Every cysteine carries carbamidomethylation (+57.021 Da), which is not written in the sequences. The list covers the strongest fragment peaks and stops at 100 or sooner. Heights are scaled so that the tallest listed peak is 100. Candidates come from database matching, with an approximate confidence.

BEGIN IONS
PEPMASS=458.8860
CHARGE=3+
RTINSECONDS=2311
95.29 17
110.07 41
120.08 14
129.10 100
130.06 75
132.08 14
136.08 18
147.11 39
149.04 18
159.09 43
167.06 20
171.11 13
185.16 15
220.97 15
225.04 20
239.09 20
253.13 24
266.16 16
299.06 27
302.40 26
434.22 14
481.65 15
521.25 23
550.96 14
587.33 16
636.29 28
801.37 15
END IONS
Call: KHWWTDSSAEK, secure, 99%
PTMs: none
Theoretical neutral mass: 1373.6364 Da
Intensity explained: 43%
Bonds covered: 5 of 10
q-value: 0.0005
Protein match: Collagen alpha-1(III) chain (COL3A1, P02461)
Protein positions: 1313-1323
Taxon: Homo sapiens
Measured neutral mass: 1373.636 Da
Peaks accounted for: 129.10 (y(1)-18) | 159.09 (imm. W) | 110.07 (imm. H) | 147.11 (y(1)) | 636.29 (y(6)) | 521.25 (y(5)) | 266.16 (b(2)) | 434.22 (y(4))

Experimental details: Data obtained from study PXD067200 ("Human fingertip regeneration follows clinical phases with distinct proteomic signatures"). Organism(s): Homo sapiens. The sample: material: wound fluid; clinical group: fingertip amputation wound; treatment: silicone finger cap. Protein cleavage by trypsin. Instrument for these spectra: Q Exactive HF.